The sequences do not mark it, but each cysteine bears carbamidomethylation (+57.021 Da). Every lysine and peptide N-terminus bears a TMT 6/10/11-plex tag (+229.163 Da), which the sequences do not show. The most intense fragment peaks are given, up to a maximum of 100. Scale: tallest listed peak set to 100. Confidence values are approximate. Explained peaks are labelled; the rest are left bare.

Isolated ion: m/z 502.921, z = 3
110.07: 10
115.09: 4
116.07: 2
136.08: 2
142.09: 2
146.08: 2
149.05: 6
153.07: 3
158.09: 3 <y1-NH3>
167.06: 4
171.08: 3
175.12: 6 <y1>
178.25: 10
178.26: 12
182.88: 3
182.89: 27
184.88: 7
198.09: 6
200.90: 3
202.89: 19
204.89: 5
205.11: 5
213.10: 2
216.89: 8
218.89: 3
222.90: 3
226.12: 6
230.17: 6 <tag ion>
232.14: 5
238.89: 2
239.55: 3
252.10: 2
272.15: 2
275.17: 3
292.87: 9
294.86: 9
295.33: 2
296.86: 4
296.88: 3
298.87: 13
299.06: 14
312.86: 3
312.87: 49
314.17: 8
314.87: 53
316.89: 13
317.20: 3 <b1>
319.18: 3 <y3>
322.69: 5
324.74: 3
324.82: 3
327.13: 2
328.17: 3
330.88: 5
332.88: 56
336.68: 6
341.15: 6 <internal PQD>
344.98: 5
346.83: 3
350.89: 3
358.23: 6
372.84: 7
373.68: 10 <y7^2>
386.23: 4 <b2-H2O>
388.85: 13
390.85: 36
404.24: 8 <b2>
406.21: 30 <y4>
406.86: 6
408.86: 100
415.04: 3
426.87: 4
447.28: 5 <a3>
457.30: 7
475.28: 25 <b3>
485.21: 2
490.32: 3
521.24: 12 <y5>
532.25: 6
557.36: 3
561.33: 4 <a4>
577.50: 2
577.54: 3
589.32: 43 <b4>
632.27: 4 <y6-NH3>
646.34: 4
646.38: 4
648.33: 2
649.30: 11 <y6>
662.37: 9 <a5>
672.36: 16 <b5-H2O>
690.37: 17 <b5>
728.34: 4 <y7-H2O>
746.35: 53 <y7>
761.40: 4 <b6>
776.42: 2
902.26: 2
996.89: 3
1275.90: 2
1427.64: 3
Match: SSANTAPQDSGSR
Assignment confidence: 99%
PTMs: only the fixed ones
Chemical formula: C56[13C]4H100N19[15N]O25
Calculated mass: 1505.7273 Da
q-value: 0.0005
Species: Desulfitobacterium hafniense
Termini: one end was not made by the enzyme
Residues the ladder does not order: G11-S12

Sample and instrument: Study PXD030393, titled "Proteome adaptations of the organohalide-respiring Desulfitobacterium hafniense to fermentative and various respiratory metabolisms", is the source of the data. The sample was prepared from Desulfitobacterium hafniense DCB-2. Sample conditions: strain: DCB-2; material: cells; extract: OFF-Gel peptide fraction; fraction: 05. Enzyme used for proteolysis: trypsin. Fragmentation by HCD; spectra measured on Orbitrap Fusion Lumos.